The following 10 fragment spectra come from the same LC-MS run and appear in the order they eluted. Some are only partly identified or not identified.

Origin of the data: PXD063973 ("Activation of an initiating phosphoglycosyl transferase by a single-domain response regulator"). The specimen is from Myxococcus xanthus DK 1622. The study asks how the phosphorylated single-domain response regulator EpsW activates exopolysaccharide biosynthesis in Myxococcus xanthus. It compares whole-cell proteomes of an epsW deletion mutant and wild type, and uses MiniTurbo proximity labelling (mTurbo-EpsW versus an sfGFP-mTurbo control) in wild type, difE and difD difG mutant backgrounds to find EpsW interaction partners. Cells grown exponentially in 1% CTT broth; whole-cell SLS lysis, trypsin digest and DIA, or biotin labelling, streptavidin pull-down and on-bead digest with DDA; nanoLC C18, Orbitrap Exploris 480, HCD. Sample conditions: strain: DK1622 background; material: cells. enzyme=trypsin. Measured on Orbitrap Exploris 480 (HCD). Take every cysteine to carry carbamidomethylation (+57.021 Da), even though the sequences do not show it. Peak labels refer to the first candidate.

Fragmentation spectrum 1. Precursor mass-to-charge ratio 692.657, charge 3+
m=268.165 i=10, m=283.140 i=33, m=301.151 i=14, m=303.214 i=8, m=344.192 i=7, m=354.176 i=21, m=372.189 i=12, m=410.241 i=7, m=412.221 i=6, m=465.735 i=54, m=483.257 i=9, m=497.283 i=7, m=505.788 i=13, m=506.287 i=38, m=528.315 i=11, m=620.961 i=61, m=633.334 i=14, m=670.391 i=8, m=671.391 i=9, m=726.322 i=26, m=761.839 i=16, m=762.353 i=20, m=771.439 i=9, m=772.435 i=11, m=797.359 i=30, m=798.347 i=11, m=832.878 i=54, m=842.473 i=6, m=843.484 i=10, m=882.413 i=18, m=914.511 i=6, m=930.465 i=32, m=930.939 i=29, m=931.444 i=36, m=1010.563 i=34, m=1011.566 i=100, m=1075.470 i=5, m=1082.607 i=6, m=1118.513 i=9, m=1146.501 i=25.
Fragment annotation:
303.214	y2 +KR
633.334	y6
930.465	y9 +PAE
465.735	y9^2
726.322	y14^2
761.839	y15^2 +A
797.359	y16^2 +A
832.878	y17^2 +A
882.413	y18^2 +V
930.939	y19^2 +P
620.961	y19^3
412.221	b5
483.257	b6 +A
1075.470	b12
1146.501	b13 +A
1118.513	a13
268.165	internal APV
410.241	internal PVAAA
931.444	y19^2 iso1
First choice: SGAPVAAAPDESAPAEGGSEKR with a sodium ion in place of a proton (+21.982 Da) (unlocalised)
How sure: 40%
Measured neutral mass: 2074.949 Da

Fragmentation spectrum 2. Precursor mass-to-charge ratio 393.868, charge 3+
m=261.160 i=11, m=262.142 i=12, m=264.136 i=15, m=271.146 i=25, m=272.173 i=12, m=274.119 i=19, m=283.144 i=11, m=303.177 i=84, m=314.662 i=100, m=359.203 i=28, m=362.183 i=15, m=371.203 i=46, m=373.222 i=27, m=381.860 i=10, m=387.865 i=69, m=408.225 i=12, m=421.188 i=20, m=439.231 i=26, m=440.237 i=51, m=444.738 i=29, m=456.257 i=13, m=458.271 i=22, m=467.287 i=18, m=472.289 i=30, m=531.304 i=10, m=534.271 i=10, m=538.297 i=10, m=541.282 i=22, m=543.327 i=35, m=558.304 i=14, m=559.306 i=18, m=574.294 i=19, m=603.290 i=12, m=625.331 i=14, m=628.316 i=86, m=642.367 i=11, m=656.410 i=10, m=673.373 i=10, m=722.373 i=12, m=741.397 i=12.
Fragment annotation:
303.177	y3 +GAR
440.237	y4 +H
541.282	y5 +T
271.146	y5^2
628.316	y6 +S
314.662	y6^2
741.397	y7 +I
371.203	y7^2
444.738	y8^2 +F
262.142	y5-H2O^2
274.119	b2-H2O
421.188	b3-H2O
534.271	b4-H2O
264.136	a2
387.865	prec-H2O^3
261.160	internal FI
439.231	internal ISTH
First choice: QYFISTHGAR
How sure: 99%
Chemical formula: C53H78N16O15
Measured neutral mass: 1178.582 Da

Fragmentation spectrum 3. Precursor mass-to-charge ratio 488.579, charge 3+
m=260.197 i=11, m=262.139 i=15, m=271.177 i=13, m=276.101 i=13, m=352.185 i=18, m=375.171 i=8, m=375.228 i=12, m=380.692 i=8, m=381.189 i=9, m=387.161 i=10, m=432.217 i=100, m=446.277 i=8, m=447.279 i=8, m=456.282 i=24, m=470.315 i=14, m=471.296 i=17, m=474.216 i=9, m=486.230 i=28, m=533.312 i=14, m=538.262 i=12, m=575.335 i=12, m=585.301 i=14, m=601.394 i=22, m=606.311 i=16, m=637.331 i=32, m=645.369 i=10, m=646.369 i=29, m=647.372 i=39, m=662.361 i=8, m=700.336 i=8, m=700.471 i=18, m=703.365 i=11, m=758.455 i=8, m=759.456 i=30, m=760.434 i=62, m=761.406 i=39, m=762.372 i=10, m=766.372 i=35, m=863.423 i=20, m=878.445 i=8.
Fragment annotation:
260.197	y2 +LK
533.312	y4 +LC
662.361	y5 +E
878.445	y7 +DT
387.161	b3 +DRD
486.230	b4 +V
585.301	b5 +V
700.336	b6 +D
First choice: DRDVVDTELCLK isolated at M+1
How sure: 90%
Chemical formula: C60H103N17O23S
Measured neutral mass: 1462.715 Da (M+1 peak)

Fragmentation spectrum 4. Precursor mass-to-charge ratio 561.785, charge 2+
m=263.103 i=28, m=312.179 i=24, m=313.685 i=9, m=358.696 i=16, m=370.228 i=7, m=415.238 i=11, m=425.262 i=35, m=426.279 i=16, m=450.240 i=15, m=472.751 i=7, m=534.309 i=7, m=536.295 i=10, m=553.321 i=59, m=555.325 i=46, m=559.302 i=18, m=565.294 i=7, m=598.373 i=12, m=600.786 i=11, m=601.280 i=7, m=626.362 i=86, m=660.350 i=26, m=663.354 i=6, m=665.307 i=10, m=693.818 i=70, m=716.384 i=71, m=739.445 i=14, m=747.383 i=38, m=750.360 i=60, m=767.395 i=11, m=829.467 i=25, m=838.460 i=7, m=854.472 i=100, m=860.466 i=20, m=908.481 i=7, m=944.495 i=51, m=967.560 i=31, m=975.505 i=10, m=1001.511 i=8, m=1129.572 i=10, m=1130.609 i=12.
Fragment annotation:
559.302	y5
660.350	y6 +T
747.383	y7 +S
860.466	y8 +L
263.103	b2 +FD
First choice: FDLSTGPVMR
How sure: 90%
Chemical formula: C49H79N13O15S
Measured neutral mass: 1121.555 Da

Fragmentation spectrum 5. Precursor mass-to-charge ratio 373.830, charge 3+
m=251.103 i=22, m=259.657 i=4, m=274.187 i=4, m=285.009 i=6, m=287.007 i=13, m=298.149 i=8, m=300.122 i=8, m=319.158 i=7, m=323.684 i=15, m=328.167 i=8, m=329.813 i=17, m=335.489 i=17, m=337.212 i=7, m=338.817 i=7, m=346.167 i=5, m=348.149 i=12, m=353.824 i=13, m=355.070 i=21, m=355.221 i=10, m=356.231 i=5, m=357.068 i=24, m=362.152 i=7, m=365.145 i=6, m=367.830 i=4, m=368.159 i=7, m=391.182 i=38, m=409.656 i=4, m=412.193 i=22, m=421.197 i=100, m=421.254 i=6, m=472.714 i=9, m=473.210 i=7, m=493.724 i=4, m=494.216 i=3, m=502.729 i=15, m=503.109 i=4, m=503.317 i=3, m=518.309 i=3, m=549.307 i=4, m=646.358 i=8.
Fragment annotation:
274.187	y2 +VR
421.254	y3 +F
518.309	y4 +P
259.657	y4^2
421.197	y7^2 +GE(+37.95)V
502.729	y8^2 +Y
335.489	y8^3
503.109	b4
412.193	y7-H2O^2
493.724	y8-H2O^2
494.216	y8-NH3^2
251.103	a2
367.830	prec-H2O^3
368.159	prec-NH3^3
First choice: DYGEVPFVR + a calcium ion in place of two protons (+37.947 Da) (site open)
How sure: 90%
Measured neutral mass: 1118.468 Da

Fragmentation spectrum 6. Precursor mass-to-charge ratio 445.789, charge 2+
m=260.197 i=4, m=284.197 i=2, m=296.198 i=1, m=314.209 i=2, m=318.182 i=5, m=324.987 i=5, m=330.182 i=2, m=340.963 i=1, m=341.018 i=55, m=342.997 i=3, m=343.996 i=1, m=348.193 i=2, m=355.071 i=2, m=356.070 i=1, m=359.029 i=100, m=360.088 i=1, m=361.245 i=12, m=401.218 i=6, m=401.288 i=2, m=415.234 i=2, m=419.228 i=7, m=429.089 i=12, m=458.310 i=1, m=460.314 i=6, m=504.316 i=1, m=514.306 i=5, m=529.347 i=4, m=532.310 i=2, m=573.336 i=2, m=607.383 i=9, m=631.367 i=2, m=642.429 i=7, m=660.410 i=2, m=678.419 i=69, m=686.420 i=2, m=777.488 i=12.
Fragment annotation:
260.197	y2 +LK
361.245	y3 +T
460.314	y4 +V
607.383	y5 +F
678.419	y6 +A
777.488	y7 +V
284.197	b3 +LVA
660.410	y6-H2O
296.198	internal VTL-H2O
314.209	internal VTL
318.182	internal VAF
330.182	internal FVT-H2O
348.193	internal FVT
419.228	internal AFVT
First choice: LVAFVTLK
How sure: 99%
Chemical formula: C44H75N9O10
Measured neutral mass: 889.563 Da

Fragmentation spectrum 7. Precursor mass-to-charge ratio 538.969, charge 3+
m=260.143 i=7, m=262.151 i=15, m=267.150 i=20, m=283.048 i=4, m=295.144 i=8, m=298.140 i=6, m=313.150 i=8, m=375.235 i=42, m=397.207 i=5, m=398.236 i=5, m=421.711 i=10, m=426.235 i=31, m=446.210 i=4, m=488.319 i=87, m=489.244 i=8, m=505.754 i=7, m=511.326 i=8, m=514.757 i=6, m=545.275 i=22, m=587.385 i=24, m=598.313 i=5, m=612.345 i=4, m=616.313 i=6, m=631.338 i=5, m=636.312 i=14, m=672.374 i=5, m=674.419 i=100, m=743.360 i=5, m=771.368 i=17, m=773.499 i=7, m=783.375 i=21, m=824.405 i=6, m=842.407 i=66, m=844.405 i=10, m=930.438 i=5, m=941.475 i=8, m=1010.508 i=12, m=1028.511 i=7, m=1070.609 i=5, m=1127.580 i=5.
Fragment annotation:
262.151	y2 +SR
375.235	y3 +L
488.319	y4 +L
587.385	y5 +V
674.419	y6 +S
773.499	y7 +V
1070.609	y10 +PEA
446.210	b4
545.275	b5 +V
771.368	b7 +PE
842.407	b8 +A
421.711	b8^2
941.475	b9 +V
1028.511	b10 +S
514.757	b10^2
1127.580	b11 +V
313.150	b6-NH3^2
824.405	b8-H2O
1010.508	b10-H2O
505.754	b10-H2O^2
260.143	internal MK
298.140	internal PEA
397.207	internal VPEA
First choice: GEMKVPEAVSVLLSR
How sure: 99%
Chemical formula: C70H123N19O22S
Measured neutral mass: 1613.885 Da

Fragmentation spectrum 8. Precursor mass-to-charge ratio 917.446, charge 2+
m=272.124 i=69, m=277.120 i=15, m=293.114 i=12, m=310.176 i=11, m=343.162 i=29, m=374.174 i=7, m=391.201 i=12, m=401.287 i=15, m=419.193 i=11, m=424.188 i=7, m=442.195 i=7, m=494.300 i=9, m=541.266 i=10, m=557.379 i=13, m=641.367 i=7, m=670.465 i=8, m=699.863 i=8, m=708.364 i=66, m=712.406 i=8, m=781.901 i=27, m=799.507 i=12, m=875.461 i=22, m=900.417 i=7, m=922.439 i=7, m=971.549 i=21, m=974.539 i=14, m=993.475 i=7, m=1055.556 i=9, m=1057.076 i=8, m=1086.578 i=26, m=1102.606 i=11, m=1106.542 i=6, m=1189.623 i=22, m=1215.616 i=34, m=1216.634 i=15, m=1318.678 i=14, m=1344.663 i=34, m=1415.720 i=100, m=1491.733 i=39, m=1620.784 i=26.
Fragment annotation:
310.176	y2 +YK
494.300	y4 +AL
641.367	y5 +F
712.406	y6 +A
875.461	y7 +Y
974.539	y8 +V
1102.606	y9 +Q
1189.623	y10 +S
1318.678	y11 +E
1415.720	y12 +P
708.364	y12^2
781.901	y13^2 +F
272.124	b3 +AAE
419.193	b4 +F
699.863	y12-NH3^2
391.201	a4
277.120	internal EF
374.174	internal EFP
442.195	internal PESQ
541.266	internal PESQV
First choice: AAEFPESQVYAFALYK
How sure: 90%
Chemical formula: C88H124N18O25
Measured neutral mass: 1832.877 Da

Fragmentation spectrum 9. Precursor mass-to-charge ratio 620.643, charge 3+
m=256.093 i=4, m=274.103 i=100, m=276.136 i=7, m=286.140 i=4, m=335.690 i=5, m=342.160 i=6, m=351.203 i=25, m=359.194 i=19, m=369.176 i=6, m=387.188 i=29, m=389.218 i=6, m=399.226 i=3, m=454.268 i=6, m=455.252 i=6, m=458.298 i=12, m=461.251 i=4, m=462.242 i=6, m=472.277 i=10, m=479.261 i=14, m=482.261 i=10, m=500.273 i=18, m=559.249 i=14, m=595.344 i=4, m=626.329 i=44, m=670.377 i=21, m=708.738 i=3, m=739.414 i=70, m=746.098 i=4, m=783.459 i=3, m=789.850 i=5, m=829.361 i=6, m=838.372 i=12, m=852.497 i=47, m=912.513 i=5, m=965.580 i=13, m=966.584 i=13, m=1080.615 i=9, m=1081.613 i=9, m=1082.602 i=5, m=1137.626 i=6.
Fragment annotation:
458.298	y4
670.377	y6 +PD
335.690	y6^2
783.459	y7 +L
912.513	y8 +E
First choice: FGNN(+0.98)SWLQELPDPITK
How sure: 30%
Close rivals: FGN(+0.98)NSWLQELPDPITK (prob. 25%); FGNNSWLQ(+0.98)ELPDPITK (prob. 5%)
Measured neutral mass: 1858.907 Da

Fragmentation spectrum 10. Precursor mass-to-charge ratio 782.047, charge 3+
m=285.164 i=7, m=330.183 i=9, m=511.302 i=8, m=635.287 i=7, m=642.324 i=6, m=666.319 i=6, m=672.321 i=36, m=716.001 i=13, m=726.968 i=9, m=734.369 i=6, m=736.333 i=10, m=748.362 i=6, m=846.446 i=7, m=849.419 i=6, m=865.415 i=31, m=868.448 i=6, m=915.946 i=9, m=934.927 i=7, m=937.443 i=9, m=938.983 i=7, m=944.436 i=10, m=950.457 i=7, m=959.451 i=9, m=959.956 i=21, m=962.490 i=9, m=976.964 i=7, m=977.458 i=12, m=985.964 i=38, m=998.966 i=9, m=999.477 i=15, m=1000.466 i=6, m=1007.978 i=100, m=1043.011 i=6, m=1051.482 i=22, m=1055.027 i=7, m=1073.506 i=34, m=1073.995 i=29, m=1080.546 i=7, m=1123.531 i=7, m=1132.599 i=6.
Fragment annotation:
635.287	y5
736.333	y6 +T
849.419	y7 +I
962.490	y8 +L
1132.599	y10 +GL
865.415	y15^2
915.946	y16^2 +T
959.451	y17^2 +S
1007.978	y18^2 +P
672.321	y18^3
1073.506	y19^2 +M
716.001	y19^3
330.183	b3 +VVM
950.457	y17-H2O^2
998.966	y18-H2O^2
999.477	y18-NH3^2
959.956	y17^2 iso1
First choice: VVMPSTPLDAYGLLITACQEK, carrying a calcium ion in place of two protons (+37.947 Da) at an undetermined site
How sure: 90%
Measured neutral mass: 2343.119 Da